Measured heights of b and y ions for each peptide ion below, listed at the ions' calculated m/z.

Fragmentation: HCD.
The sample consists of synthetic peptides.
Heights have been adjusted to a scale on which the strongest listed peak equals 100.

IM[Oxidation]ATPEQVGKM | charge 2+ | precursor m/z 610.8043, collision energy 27
150.058/2% [y1]
261.127/38% [b2]
278.153/4% [y2]
332.164/19% [b3]
335.175/19% [y3]
394.702/1% [y7(2+)]
433.212/22% [b4]
434.243/8% [y4]
536.279/2% [b10(2+)]
554.262/12% [y10(2+)]
562.302/5% [y5]
659.307/2% [b6]
691.344/2% [y6]
787.365/5% [b7]
788.397/84% [y7]
886.434/9% [b8]
889.445/27% [y8]
943.455/7% [b9]
960.482/100% [y9]
1107.517/12% [y10]

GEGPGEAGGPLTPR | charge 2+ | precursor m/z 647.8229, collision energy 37
175.119/8% [y1]
187.071/14% [b2]
244.093/7% [b3]
272.172/38% [y2]
341.146/16% [b4]
373.219/11% [y3]
398.167/2% [b5]
486.303/2% [y4]
526.280/16% [y11(2+)]
527.210/2% [b6]
554.791/3% [y12(2+)]
583.356/22% [y5]
598.247/1% [b7]
640.378/23% [y6]
697.399/92% [y7]
768.436/100% [y8]
897.479/23% [y9]
954.500/41% [y10]
1051.553/8% [y11]
1108.575/8% [y12]

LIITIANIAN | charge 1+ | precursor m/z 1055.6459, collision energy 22
441.307/8% [b4]
502.262/8% [y5]
554.391/17% [b5]
615.346/6% [y6]
625.428/20% [b6]
716.394/10% [y7]
739.471/43% [b7]
829.478/5% [y8]
852.555/100% [b8]
923.592/33% [b9]

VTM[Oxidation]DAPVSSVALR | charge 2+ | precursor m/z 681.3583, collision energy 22
175.119/3% [y1]
201.123/5% [b2]
288.203/2% [y2]
348.159/3% [b3]
359.240/6% [y3]
458.309/2% [y4]
463.186/8% [b4]
534.223/38% [b5]
545.341/3% [y5]
581.300/32% [y11(2+)]
631.824/23% [y12(2+)]
730.344/3% [b7]
731.441/2% [y7]
828.494/100% [y8]
899.531/10% [y9]
1014.558/17% [y10]
1161.593/6% [y11]

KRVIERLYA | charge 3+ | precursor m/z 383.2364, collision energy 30
253.118/33% [y2]
285.203/5% [b2]
382.719/5% [y6(2+)]
391.753/95% [b6(2+)]
448.295/33% [b7(2+)]
510.303/81% [y8(2+)]
522.303/52% [y4]
529.827/29% [b8(2+)]
626.398/10% [b5]
651.346/100% [y5]
764.430/14% [y6]

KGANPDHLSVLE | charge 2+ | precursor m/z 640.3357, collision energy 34
148.060/15% [y1]
257.161/3% [b3]
261.145/32% [y2]
360.675/47% [b7(2+)]
371.204/3% [b4]
417.217/34% [b8(2+)]
447.245/1% [y4]
460.733/100% [b9(2+)]
510.267/16% [b10(2+)]
566.809/5% [b11(2+)]
583.283/12% [b6]
720.342/22% [b7]
833.426/7% [b8]
920.458/5% [b9]
1019.527/7% [b10]